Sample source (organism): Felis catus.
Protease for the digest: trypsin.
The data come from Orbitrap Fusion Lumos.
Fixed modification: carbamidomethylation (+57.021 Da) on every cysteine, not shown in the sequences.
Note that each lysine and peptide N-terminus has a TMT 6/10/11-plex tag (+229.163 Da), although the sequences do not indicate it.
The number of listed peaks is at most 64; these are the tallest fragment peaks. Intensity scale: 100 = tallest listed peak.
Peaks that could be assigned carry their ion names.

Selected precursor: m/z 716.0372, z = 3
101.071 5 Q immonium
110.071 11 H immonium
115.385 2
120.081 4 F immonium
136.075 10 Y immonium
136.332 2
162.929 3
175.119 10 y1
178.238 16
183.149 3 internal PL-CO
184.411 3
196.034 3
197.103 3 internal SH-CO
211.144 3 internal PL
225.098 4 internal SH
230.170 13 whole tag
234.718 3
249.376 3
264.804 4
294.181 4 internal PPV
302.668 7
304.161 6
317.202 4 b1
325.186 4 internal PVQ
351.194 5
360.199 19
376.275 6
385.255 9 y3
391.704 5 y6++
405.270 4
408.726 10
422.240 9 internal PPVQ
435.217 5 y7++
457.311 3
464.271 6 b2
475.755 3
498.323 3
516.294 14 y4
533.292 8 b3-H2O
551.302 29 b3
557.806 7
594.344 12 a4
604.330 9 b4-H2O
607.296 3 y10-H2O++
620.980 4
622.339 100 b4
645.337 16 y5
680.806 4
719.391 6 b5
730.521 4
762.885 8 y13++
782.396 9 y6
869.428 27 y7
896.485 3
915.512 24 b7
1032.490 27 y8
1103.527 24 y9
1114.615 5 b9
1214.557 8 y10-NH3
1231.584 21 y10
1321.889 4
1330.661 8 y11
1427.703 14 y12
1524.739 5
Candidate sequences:
1. SFSAPPVQAYSHEMPLR (confidence 99%)
Modifications: only the fixed ones | Theoretical neutral mass: 2145.0880 Da | Mass error: +0.8 ppm | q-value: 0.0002 | From protein: Tensin 1 (TNS1, A0ABI7Y9K7) | Location: 1213-1229 | Taxon: Felis catus | Neutral mass: 2145.090 Da